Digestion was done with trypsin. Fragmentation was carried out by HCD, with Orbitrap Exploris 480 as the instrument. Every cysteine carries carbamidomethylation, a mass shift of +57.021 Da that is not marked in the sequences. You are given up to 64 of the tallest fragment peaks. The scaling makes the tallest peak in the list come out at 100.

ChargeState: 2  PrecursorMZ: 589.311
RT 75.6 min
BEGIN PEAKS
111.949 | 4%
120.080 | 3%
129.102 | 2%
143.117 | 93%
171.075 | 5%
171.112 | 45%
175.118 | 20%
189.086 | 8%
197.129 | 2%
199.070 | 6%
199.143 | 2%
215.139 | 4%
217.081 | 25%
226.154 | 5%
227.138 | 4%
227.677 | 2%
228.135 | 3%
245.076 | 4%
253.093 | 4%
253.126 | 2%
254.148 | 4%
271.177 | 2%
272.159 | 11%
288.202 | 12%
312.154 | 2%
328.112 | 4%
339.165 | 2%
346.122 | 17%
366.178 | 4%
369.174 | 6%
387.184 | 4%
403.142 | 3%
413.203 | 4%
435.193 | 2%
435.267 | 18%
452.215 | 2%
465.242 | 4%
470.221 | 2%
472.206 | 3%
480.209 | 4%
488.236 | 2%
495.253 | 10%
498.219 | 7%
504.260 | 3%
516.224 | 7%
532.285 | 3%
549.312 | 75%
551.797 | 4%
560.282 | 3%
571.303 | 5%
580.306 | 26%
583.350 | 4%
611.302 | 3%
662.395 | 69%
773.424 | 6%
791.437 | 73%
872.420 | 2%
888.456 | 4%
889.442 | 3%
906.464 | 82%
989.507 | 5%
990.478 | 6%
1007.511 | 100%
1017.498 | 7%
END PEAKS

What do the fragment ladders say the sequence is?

With m/z 589.311 and charge 2+, the precursor has a neutral mass of 1176.607 Da.

Starting from water plus a proton (19.018), the y series reads from the C-terminus:
y1 175.118: +156.100 = R
y2 288.202: +113.084 = L/I
y3 435.267: +147.065 = F
y4 549.312: +114.045 = N
y5 662.395: +113.083 = L/I
y6 791.437: +129.042 = E
y7 906.464: +115.027 = D
y8 1007.511: +101.047 = T
From: last y ion; to: whole peptide (MH+); difference: 170.10 = a gap consistent with A + V, or G + L/I

The b ions, taken from the N-terminus, build up from a proton (1.007):
b2 171.112: +170.105 = a gap consistent with A + V, or G + L/I
b3 272.159: +101.047 = T
b4 387.184: +115.025 = D
b5 516.224: +129.040 = E

These steps get as far as <170.105>TDELNFLR, leaving the gaps open. Each L may be isoleucine.

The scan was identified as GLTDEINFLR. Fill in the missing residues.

- GL: calculated 170.106, observed 170.105
Its calculated mass is 1176.614 Da, and the precursor gives 1176.607.

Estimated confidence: 0.99
Annotation: y1 175.118, y2 288.202, y3 435.267, y4 549.312, y5 662.395, y6 791.437, y7 906.464, y8 1007.511, y8++ 504.260, b2 171.112, b3 272.159, b4 387.184, b5 516.224, y2-NH3 271.177, y4-NH3 532.285, y6-H2O 773.424, y7-H2O 888.456, y7-NH3 889.442, y8-H2O 989.507, y8-NH3 990.478, y8-H2O++ 495.253, y9-H2O++ 551.797, b3-H2O 254.148, b4-H2O 369.174, b5-H2O 498.219, b6-H2O 611.302, a2 143.117, a5 488.236, precursor-H2O++ 580.306, int. TD-CO 189.086, int. LT-H2O 197.129, int. TD-H2O 199.070, int. LT 215.139, int. TD 217.081, int. IN 228.135, int. DE 245.076, int. TDE-H2O 328.112, int. TDE 346.122, imm. F 120.080